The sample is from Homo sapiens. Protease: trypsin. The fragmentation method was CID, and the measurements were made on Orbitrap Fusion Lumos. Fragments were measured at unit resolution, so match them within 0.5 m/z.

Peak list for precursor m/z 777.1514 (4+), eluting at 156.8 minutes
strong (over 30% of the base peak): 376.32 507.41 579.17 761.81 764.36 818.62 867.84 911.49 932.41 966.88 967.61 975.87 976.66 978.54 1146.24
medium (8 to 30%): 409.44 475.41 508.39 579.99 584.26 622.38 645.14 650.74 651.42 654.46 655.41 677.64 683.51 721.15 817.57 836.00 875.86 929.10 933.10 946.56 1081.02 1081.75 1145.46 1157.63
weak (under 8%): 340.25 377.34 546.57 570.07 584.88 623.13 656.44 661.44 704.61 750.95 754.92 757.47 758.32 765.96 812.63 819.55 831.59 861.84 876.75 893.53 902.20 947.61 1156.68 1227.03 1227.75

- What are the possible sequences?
  (tmt)-YHQHLQEQLDLDLSPLEYM(ox)MK(tmt)
Reliability: 95%
Runners-up: none close

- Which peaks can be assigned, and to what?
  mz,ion
376.32,y1
377.34,y1+i
409.44,y4²⁺
507.41,y2
508.39,y2+i
579.17,y7²⁺
584.26,b12³⁺
622.38,y8²⁺
654.46,y3
655.41,y3+i
721.15,b16³⁺
761.81,b10²⁺
817.57,y4
875.86,b12²⁺
932.41,b13²⁺
946.56,y5
947.61,y5+i
975.87,b14²⁺
1081.02,b16²⁺
1145.46,b17²⁺
1156.68,y7
1227.03,b18²⁺

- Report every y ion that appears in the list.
  y1, y2, y3, y4, y5, y7 and y8.